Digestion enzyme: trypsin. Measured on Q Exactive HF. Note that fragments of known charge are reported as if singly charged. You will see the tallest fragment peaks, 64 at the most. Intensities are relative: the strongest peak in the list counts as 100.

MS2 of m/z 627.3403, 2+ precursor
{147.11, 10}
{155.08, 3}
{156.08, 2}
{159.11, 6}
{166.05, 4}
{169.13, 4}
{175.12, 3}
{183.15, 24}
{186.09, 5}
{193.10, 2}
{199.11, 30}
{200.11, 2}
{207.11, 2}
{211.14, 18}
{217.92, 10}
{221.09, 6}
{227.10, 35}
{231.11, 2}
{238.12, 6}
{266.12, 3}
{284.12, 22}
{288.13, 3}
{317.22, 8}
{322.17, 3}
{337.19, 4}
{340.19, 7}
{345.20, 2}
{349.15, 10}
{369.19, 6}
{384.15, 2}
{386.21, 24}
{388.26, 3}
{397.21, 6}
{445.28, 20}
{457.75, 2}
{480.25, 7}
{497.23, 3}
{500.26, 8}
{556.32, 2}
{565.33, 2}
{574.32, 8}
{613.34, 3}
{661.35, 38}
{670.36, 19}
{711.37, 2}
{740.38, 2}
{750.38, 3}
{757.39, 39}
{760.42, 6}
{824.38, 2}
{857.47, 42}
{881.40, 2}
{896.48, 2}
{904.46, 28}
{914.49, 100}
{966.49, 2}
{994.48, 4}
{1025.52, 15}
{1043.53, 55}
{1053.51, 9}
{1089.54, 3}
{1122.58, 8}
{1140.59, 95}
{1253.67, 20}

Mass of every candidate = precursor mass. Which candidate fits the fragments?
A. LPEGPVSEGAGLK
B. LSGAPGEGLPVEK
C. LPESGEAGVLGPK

Candidate A.

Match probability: 99%
Matched peaks:
147.11: y1
155.08: internal GP
183.15: a2
186.09: internal GAG
199.11: internal PE-CO
211.14: b2
227.10: internal PE
266.12: internal PEG-H2O
284.12: internal PEG
317.22: y3
322.17: b3-H2O
340.19: b3
388.26: y4
397.21: b4
445.28: y5
457.75: y10++
480.25: internal PEGPV
574.32: y6
661.35: y7
760.42: y8
857.47: y9
896.48: y10-H2O
914.49: y10
994.48: b11
1025.52: y11-H2O
1043.53: y11
1122.58: y12-H2O
1140.59: y12
1253.67: prec